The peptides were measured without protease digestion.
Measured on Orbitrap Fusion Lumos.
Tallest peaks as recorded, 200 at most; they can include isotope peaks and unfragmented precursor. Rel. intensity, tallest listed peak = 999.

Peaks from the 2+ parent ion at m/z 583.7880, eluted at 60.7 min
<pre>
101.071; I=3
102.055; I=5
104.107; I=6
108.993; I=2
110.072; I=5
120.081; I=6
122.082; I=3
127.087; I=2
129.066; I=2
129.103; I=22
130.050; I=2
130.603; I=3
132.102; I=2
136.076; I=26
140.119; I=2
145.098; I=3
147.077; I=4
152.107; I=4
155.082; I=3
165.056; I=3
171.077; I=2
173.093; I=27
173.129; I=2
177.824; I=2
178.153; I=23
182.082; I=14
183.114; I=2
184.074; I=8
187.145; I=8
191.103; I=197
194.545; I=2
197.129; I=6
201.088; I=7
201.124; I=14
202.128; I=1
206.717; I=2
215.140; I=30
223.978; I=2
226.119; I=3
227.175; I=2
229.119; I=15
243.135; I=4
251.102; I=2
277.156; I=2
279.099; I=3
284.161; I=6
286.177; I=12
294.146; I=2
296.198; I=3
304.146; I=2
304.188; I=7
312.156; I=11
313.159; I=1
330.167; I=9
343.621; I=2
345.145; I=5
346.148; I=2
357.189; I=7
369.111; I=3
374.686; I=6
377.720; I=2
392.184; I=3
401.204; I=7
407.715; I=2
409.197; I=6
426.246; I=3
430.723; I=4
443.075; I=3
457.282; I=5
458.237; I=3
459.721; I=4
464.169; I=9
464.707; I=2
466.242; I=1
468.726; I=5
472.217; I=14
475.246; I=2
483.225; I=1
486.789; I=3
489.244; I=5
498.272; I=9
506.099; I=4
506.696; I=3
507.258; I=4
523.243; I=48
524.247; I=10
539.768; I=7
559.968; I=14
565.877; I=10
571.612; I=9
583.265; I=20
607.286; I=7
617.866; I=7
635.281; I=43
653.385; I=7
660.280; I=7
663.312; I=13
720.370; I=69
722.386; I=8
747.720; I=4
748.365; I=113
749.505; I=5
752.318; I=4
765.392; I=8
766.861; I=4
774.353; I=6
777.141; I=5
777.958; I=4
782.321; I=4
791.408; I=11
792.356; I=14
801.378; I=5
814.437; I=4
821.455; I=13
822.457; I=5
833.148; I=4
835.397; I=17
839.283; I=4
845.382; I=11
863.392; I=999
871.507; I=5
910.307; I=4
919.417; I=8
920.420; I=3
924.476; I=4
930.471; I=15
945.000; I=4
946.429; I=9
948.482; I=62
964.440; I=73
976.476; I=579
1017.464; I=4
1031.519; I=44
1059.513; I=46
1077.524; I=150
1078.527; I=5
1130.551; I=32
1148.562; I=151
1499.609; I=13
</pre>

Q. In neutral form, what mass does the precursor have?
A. It is 1165.561 Da, since (m/z − 1.00728) × 2 gives that value.

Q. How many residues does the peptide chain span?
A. The peptide has 10 residues.

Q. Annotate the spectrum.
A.
b7 863.392
b8 976.476
y2 191.103
b9 1077.524
b6 748.365
a6 720.370
y8-H2O 948.482
b9-H2O 1059.513
b5 635.281
internal-LT 215.140
a2 173.093
imm Y 136.076
a7 835.397
internal-LD 229.119
internal-LD-CO 201.124
b4 472.217
y3-H2O 286.177
internal-DLT-H2O 312.156
b7-H2O 845.382
internal-DLT 330.167
internal-LT-CO 187.145
y4-H2O 401.204
b2 201.088
a5 607.286
y3 304.188
b3 357.189
b6++ 374.686
internal-LT-H2O 197.129
imm E 102.055
b9 M+1 1078.527
internal-DYL 392.184
internal-DY 279.099
internal-DY-CO 251.102
internal-YL 277.156
internal-DLT-H2O M+1 313.159
internal-LD-CO M+1 202.128

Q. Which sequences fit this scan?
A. AERDYLDLTA, probability 99%